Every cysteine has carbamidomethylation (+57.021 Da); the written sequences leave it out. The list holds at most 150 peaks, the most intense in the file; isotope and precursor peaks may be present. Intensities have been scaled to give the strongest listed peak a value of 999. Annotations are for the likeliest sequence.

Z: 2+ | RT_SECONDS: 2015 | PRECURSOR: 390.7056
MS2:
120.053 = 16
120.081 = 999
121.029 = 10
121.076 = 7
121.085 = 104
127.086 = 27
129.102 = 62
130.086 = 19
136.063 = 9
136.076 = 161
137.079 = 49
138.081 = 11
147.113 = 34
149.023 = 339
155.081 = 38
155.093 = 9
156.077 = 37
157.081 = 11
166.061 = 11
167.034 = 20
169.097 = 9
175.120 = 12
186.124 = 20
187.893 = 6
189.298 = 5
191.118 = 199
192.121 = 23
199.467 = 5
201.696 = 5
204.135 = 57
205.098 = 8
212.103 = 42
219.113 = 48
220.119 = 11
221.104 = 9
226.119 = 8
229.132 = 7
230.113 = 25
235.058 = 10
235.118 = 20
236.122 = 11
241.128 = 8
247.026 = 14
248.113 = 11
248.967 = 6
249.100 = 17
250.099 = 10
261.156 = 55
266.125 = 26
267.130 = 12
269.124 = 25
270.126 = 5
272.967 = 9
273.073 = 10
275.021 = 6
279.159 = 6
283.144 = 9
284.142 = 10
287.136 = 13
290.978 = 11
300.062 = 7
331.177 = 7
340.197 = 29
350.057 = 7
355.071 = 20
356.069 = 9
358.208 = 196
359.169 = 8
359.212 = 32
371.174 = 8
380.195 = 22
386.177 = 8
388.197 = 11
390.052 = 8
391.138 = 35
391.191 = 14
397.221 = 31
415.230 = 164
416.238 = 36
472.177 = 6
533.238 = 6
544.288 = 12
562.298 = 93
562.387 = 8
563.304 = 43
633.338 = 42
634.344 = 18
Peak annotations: 147.113 = y1 | 204.135 = y2 | 261.156 = y3 | 358.208 = y4 | 415.230 = y5 | 562.298 = y6 | 633.338 = y7 | 219.113 = b2 | 129.102 = y1-H2O | 130.086 = y1-NH3 | 186.124 = y2-H2O | 340.197 = y4-H2O | 191.118 = a2 | 127.086 = internal-GP-CO | 155.081 = internal-GP | 205.098 = internal-FG | 212.103 = internal-GPG | 269.124 = internal-GPGG | 359.169 = internal-FGPG | 120.081 = immonium F | 121.085 = immonium F isotope | 192.121 = a2 isotope | 220.119 = b2 isotope | 270.126 = internal-GPGG isotope | 359.212 = y4 isotope | 416.238 = y5 isotope | 563.304 = y6 isotope | 634.344 = y7 isotope
Leading candidate: FAFGPGGK
Conf.: very strong
Mods: none | Elemental formula: C38H53N9O9 | Calculated monoisotopic mass: 779.3966 Da | Share of listed intensity explained: 67% | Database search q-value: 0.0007 | Taxon: Planoprotostelium fungivorum | Order not fixed by the main ion series: none

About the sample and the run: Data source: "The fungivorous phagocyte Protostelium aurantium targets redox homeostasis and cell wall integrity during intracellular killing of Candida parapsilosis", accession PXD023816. Species listed for the study: Lodderomyces parapsilosis and Planoprotostelium fungivorum. The sample: material: amoeba trophozoite cytoplasmic granules; medium: 2 mM phosphate buffer with Candida parapsilosis as food; extract: 2% acetic acid extract of membrane pellet, 10 kDa concentrated. The digestion used trypsin. Mass spectrometer: Q Exactive HF.